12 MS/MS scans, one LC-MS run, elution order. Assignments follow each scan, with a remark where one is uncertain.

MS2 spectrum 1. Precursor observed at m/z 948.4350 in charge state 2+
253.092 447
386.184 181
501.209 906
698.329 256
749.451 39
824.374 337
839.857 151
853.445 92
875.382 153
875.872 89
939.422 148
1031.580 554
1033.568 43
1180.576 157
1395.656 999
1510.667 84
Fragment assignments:
ion	m/z
y13	1395.656
y13 2+	698.329
y14	1510.667
y15 2+	824.374
b3	386.184
b4	501.209
b15 2+	839.857
b16 2+	875.382
precursor-H2O 2+	939.422
internal-HD	253.092
Peptide: TFHDPSQDDAREAHAAK (high)
Precursor error: -0.2 ppm
Bonds covered: 5 of 16
Source protein: Succinate--CoA ligase [ADP-forming] subunit beta (sucC, Q88FB2)
Measured neutral mass: 1894.855 Da

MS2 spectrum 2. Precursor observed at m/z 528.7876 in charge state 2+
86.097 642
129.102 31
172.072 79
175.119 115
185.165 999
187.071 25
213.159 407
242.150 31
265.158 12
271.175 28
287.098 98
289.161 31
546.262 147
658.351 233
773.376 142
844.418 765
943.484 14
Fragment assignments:
ion	m/z
y1	175.119
y5 2+	265.158
y6	658.351
y7	773.376
y8	844.418
y9	943.484
b2	213.159
a2	185.165
internal-AD	187.071
immonium L/I	86.097
Peptide: LVADEPVSAR (very high)
Precursor error: -0.5 ppm
Bonds covered: 6 of 9
Source protein: Cell division protein FtsQ (ftsQ, Q88N73)
Measured neutral mass: 1055.561 Da

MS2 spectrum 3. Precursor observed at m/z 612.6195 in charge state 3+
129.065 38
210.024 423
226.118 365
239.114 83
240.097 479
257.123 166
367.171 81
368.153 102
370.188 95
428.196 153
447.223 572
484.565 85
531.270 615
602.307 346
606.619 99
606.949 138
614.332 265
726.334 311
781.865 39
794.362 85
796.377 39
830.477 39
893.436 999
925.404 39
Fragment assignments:
ion	m/z
y4	531.270
y5	602.307
y6 2+	370.188
y7	796.377
y8	893.436
y8 2+	447.223
y13 2+	726.334
b2	257.123
b2-H2O	239.114
b2-NH3	240.097
b3-H2O	367.171
b3-NH3	368.153
b7-H2O	794.362
b8-H2O	925.404
precursor-H2O 3+	606.619
precursor-NH3 3+	606.949
internal-QP	226.118
internal-PQMA	428.196
Peptide: QQQPQMAMPGHAPMQR (high)
Precursor error: -1.2 ppm
Bonds covered: 7 of 15
Source protein: Tim44-like domain-containing protein (PP_5353, Q88C30)
Measured neutral mass: 1834.837 Da

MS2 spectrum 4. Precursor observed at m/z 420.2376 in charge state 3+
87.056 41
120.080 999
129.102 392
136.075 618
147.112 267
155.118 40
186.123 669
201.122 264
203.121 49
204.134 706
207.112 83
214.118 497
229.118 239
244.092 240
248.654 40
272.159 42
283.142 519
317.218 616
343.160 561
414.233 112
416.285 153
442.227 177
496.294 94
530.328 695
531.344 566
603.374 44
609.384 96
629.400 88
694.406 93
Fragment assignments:
ion	m/z
y1	147.112
y2	204.134
y3	317.218
y4	416.285
y5	530.328
y6	629.400
b2	229.118
b3	343.160
b4	442.227
y1-H2O	129.102
y2-H2O	186.123
a2	201.122
precursor-H2O 3+	414.233
internal-NV	214.118
internal-EN	244.092
immonium N	87.056
Peptide: VENVSTVNVLGK (very high)
Precursor error: -1.5 ppm
Bonds covered: 9 of 11
Source protein: Large ribosomal subunit protein uL23 (rplW, Q88QN3)
Measured neutral mass: 1257.691 Da

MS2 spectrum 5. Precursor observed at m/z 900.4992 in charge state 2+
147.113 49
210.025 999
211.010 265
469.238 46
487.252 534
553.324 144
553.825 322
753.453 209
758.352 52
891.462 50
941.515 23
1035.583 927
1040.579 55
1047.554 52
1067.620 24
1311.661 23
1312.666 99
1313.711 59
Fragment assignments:
ion	m/z
y1	147.113
y7	753.453
y10	1067.620
b5	487.252
b10	1047.554
b5-H2O	469.238
Peptide: LSNTAFVDKAPPAVIEK (high)
Precursor error: +0.5 ppm
Bonds covered: 4 of 16
Source protein: Valine--tRNA ligase (valS, Q88P76)
Measured neutral mass: 1798.984 Da

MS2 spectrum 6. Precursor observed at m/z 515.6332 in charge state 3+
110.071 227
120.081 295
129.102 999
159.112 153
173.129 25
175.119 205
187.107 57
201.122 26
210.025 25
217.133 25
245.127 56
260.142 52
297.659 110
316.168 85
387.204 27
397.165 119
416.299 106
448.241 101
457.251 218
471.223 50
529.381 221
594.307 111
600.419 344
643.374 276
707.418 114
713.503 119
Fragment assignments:
ion	m/z
y1	175.119
y3	416.299
y4	529.381
y5	600.419
y6	713.503
y11 2+	643.374
y12 2+	707.418
b2	260.142
Peptide: MKSVEEQLALIKR (very high)
Precursor error: +1.4 ppm
Bonds covered: 7 of 12
Source protein: Tyrosine--tRNA ligase (tyrS, Q88QQ2)
Measured neutral mass: 1543.878 Da

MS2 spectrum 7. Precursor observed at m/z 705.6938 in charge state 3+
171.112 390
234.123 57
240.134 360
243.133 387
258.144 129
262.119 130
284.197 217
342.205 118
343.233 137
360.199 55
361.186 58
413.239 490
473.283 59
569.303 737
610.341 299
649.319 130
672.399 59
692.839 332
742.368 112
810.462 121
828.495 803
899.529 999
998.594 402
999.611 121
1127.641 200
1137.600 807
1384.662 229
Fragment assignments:
ion	m/z
y3	360.199
y4	473.283
y5	610.341
y7	810.462
y10	1137.600
y10 2+	569.303
y11 2+	649.319
y12	1384.662
y12 2+	692.839
y13 2+	742.368
b3	258.144
b3-H2O	240.134
internal-GI	171.112
internal-NF-CO	234.123
internal-NF	262.119
internal-NFV	361.186
Peptide: LSGINFVSC[Carbamidomethyl]PTESIHLQGR (very high)
Precursor error: +0.8 ppm
Bonds covered: 9 of 18
Source protein: Cytosine deaminase / isoguanine deaminase (codA, Q88I13)
Measured neutral mass: 2114.060 Da

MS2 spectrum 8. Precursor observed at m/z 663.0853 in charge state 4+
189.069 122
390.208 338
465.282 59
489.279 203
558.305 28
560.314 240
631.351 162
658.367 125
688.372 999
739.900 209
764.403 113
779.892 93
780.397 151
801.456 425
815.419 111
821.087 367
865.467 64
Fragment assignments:
ion	m/z
y4	390.208
y5	489.279
y6	560.314
y7	631.351
y8	688.372
y9	801.456
y10 2+	465.282
y12 2+	558.305
y14 2+	658.367
y15 2+	739.900
y24 3+	821.087
b2	189.069
Peptide: GMGNGDNFKHLYSLADKLGAAVGASR (high)
Precursor error: -0.3 ppm
Bonds covered: 11 of 25
Source protein: Electron transfer flavoprotein subunit alpha (etfA, Q88F97)
Measured neutral mass: 2648.312 Da

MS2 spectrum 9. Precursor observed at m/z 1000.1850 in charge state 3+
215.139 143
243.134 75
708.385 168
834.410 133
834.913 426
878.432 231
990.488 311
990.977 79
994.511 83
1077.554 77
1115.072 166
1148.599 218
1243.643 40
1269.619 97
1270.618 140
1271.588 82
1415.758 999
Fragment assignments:
ion	m/z
y9	1077.554
y10	1148.599
y13	1415.758
y13 2+	708.385
y19 2+	1115.072
b2	243.134
b12	1269.619
a2	215.139
precursor-NH3 3+	994.511
b12 13C	1270.618
Peptide: ELAAEAGKPTWDWKPAVANTELFNAIR (low)
Measured neutral mass: 2997.533 Da

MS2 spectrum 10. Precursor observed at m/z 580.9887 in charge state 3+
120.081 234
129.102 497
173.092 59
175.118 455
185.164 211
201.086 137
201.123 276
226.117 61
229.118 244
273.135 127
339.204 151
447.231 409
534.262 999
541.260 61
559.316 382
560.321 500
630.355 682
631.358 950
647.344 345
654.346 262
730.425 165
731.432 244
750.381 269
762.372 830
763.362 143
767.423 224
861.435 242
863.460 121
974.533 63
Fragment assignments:
ion	m/z
y1	175.118
y4	447.231
y5	534.262
y6	647.344
y7	762.372
y8	861.435
y9	974.533
b2	229.118
b5	541.260
b6	654.346
b7	767.423
a2	201.123
internal-PQ	226.117
internal-PQL	339.204
Peptide: LDSPQLILVDLSSANR (very high)
Precursor error: +1.4 ppm
Bonds covered: 10 of 15
Source protein: Sulfurtransferase (rhdA, Q88DC0)
Measured neutral mass: 1739.944 Da

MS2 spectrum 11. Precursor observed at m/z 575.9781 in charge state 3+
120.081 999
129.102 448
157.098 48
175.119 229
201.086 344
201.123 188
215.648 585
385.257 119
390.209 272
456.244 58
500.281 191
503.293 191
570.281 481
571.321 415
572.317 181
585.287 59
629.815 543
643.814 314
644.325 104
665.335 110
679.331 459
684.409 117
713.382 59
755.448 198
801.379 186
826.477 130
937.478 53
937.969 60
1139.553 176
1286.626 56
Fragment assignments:
ion	m/z
y1	175.119
y3	385.257
y4	500.281
y5	571.321
y6	684.409
y7	755.448
y8	826.477
b7	801.379
immonium F	120.081
Peptide: EQAPFVEVAALADLPR (very high)
Precursor error: +1.6 ppm
Bonds covered: 8 of 15
Source protein: D-isomer specific 2-hydroxyacid dehydrogenase family protein (PP_4589, Q88E77)
Measured neutral mass: 1724.912 Da

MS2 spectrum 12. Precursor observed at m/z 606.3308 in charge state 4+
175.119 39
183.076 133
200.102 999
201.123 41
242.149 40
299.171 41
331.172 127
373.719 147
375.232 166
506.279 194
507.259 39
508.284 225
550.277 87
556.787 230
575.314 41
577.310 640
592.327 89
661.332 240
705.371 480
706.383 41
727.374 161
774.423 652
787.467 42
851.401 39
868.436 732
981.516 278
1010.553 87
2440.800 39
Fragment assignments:
ion	m/z
y1	175.119
y3	375.232
y4	506.279
y5	577.310
y6	705.371
y7	868.436
y8	981.516
b2	200.102
b6	661.332
b6 2+	331.172
b7	774.423
b10 2+	508.284
y7-NH3	851.401
b2-NH3	183.076
internal-SL	201.123
internal-QL	242.149
internal-VAQ	299.171
Peptide: QAHQPVILGAVAQQLYQAMSLR (very high)
Precursor error: -0.4 ppm
Bonds covered: 11 of 21
Source protein: 3-hydroxyisobutyrate dehydrogenase (mmsB, Q88E02)
Measured neutral mass: 2421.294 Da

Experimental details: Organism: Pseudomonas putida KT2440. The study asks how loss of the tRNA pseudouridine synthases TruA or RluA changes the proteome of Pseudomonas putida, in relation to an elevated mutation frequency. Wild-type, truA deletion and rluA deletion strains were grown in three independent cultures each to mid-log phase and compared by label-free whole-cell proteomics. Experimental condition: strain: PaW85 (KT2440 isogenic); material: whole cells; genotype: truA deletion; medium: M9 glucose + casamino acids; time: mid-log phase. Protein digestion was performed with trypsin. Spectra from LTQ Orbitrap XL.